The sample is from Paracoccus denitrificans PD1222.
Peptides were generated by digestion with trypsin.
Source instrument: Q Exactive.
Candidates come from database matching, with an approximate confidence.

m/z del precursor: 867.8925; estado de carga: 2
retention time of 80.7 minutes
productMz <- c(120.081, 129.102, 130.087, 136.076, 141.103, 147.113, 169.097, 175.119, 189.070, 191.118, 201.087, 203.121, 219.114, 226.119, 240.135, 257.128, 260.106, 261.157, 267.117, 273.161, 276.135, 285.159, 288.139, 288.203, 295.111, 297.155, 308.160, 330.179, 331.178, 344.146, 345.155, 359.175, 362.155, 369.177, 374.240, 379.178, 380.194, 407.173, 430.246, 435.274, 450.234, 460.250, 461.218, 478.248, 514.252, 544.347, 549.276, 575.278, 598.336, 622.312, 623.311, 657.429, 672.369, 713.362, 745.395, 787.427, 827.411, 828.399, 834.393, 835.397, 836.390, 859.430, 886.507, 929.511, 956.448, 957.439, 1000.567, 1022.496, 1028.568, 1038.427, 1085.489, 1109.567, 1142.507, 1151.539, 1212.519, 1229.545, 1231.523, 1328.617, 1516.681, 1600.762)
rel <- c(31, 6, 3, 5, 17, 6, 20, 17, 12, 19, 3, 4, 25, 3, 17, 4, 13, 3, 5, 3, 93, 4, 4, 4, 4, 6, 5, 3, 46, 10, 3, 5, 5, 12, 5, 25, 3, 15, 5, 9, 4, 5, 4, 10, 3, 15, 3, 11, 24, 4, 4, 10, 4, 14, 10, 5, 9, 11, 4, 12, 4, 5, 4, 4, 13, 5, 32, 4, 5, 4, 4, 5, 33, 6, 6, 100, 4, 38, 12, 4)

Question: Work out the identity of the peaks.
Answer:
175.119	y1
288.203	y2
435.274	y3
598.336	y4
713.362	y5
827.411	y6
956.448	y7
1085.489	y8
1142.507	y9
1229.545	y10
1328.617	y11
1516.681	y13
219.114	b2
276.135	b3
407.173	b4
1212.519	y10-NH3
191.118	a2
379.178	a4
189.070	internal-GM
260.106	internal-AGM
288.139	internal-GMV
359.175	internal-AGMV
120.081	imm(F)
136.076	imm(Y)

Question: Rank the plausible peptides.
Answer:
1. FAGMVSGEENDYFLR (confidence 0.99)